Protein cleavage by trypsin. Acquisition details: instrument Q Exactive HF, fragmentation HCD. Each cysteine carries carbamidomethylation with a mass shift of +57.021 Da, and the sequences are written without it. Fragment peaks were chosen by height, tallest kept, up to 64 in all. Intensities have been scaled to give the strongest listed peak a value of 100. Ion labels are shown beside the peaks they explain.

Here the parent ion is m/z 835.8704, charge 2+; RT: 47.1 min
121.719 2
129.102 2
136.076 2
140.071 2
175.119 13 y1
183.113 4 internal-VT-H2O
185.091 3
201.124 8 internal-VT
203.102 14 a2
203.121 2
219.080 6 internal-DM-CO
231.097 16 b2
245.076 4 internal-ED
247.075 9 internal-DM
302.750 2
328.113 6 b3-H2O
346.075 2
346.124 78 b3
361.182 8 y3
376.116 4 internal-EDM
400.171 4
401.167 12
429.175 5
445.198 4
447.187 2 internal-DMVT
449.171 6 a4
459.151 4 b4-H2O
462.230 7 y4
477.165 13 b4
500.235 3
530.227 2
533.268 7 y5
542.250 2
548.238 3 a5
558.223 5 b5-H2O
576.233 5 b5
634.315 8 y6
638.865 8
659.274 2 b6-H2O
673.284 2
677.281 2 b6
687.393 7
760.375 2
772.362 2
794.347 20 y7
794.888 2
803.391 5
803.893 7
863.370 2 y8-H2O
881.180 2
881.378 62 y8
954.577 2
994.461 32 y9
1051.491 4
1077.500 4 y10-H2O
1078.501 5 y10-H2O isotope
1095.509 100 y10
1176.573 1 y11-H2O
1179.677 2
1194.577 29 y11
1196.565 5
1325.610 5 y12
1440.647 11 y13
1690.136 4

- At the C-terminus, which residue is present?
  It is arginine (R).

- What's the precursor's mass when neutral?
  1669.726 Da. Working: subtract the proton mass 1.00728 from the m/z, then multiply by 2.

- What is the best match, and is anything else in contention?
  TEDMVTLSCTATGER (very high, 99%)

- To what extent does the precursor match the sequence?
  That is an error of -1.5 ppm, since the calculated m/z is 835.8716.

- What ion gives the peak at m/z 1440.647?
  The m/z 1440.647 peak is y13, meaning the last 13 residues (DMVTLSCTATGER), charge 1+.

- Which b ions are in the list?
  b2, b3, b4, b5 and b6.